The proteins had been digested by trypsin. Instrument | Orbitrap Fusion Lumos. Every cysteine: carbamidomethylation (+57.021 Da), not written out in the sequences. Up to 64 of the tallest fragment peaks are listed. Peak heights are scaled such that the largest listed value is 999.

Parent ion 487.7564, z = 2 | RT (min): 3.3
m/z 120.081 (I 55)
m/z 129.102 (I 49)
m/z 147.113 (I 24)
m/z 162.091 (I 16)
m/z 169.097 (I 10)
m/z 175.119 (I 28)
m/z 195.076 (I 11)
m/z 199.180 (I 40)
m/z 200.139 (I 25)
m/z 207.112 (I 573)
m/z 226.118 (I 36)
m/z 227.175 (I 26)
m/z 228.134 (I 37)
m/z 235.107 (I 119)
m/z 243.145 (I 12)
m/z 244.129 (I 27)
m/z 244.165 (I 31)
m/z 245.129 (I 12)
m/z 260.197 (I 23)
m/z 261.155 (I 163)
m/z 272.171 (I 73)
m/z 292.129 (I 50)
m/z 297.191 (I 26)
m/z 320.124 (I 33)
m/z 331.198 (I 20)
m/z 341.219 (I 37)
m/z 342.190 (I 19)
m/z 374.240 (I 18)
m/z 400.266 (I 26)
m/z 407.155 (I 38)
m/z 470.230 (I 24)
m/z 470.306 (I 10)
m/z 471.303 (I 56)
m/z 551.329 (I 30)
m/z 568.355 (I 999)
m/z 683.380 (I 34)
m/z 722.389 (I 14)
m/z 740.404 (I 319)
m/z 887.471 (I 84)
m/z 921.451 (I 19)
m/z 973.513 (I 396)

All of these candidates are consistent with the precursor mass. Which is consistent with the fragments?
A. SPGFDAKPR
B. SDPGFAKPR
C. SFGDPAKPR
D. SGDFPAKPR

Result: C, SFGDPAKPR.

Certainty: high
Assignments: y1 = 175.12, y2 = 272.17, y3 = 400.27, y4 = 471.30, y5 = 568.36, y6 = 683.38, y7 = 740.40, y8 = 887.47, b2 = 235.11, b3 = 292.13, b4 = 407.16, y5-NH3 = 551.33, y7-H2O = 722.39, a2 = 207.11, internal-PA = 169.10, internal-AK = 200.14, internal-PAK = 297.19, internal-FGD = 320.12, immonium F = 120.08